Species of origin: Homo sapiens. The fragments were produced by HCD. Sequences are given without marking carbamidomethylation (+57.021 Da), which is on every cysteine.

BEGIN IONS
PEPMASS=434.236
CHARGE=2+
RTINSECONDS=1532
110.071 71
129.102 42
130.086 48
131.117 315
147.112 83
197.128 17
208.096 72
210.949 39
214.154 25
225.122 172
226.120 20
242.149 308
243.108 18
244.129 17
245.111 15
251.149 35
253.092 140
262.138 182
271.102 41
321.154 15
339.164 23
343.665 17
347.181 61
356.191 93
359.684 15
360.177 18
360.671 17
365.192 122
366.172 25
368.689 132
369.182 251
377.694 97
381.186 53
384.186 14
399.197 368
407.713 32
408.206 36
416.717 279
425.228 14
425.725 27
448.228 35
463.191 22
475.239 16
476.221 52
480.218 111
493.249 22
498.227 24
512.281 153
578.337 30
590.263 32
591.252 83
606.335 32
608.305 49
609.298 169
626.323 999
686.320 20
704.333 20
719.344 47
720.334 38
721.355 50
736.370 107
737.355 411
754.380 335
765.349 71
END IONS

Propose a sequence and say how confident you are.
LQNLHDK
Confidence in the match: near certain

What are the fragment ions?
| m/z | ion |
|---|---|
| 110.07 | Imm-H |
| 129.10 | y(1)-H2O |
| 130.09 | y(1)-NH3 |
| 147.11 | y(1) |
| 214.15 | a(2) |
| 225.12 | b(2)-NH3 |
| 242.15 | b(2) |
| 243.11 | internal QN |
| 244.13 | y(2)-H2O |
| 245.11 | y(2)-NH3 |
| 251.15 | internal LH |
| 253.09 | internal HD |
| 262.14 | y(2) |
| 339.16 | b(3)-NH3 |
| 356.19 | b(3) |
| 365.19 | internal NLH |
| 366.17 | internal LHD |
| 368.69 | y(6)-H2O 2+ |
| 369.18 | y(6)-NH3 2+ |
| 377.69 | y(6) 2+ |
| 381.19 | y(3)-H2O |
| 399.20 | y(3) |
| 425.23 | precursor-H2O 2+ |
| 425.73 | precursor-NH3 2+ |
| 480.22 | internal NLHD |
| 493.25 | internal QNLH |
| 512.28 | y(4) |
| 578.34 | a(5) |
| 606.34 | b(5) |
| 609.30 | y(5)-NH3 |
| 626.32 | y(5) |
| 704.33 | b(6)-NH3 |
| 721.36 | b(6) |
| 736.37 | y(6)-H2O |
| 737.36 | y(6)-NH3 |
| 754.38 | y(6) |

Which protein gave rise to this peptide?
Endophilin-A1 (SH3GL2, Q99962), residues 143 to 149.

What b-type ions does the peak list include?
b2, b3, b5 and b6.

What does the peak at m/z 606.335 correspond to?
The peak at m/z 606.335 is assigned to b(5), which represents the first 5 residues (LQNLH), charge 1+.